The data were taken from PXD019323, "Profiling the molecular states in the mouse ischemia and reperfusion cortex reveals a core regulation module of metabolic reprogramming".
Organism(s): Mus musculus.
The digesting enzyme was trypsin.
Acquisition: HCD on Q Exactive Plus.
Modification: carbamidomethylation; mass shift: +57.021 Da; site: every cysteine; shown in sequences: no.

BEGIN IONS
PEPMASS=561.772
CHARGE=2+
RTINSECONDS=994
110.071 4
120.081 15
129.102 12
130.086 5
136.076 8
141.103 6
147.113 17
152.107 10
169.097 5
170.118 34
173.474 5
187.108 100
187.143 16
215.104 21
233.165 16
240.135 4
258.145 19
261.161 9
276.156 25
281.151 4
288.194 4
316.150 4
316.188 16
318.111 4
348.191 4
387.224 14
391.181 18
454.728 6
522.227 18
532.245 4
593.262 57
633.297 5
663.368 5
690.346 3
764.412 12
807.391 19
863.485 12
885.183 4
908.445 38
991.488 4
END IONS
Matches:
1) DVTK(hib)AMDEK [90%]
Mods: hydroxyisobutyrylation on K4 | Monoisotopic mass: 1121.5274 Da | Intensity explained: 68% | Bond coverage: 7 of 8 | Protein match: ATP-dependent 6-phosphofructokinase, muscle type (Pfkm, P47857) | Protein's organism: Mus musculus | Neutral mass: 1121.529 Da
Peak assignments: 147.11 is y_1, 276.16 is y_2, 391.18 is y_3, 522.23 is y_4, 593.26 is y_5, 807.39 is y_6, 908.45 is y_7, 454.73 is y_7(2+), 215.10 is b_2, 316.15 is b_3, 129.10 is y_1-H2O, 130.09 is y_1-NH3, 258.15 is y_2-H2O, 187.11 is a_2, 288.19 is int TK(hib)-CO, 316.19 is int TK(hib), 318.11 is int AMD, 387.22 is int TK(hib)A, 532.25 is int K(hib)AMD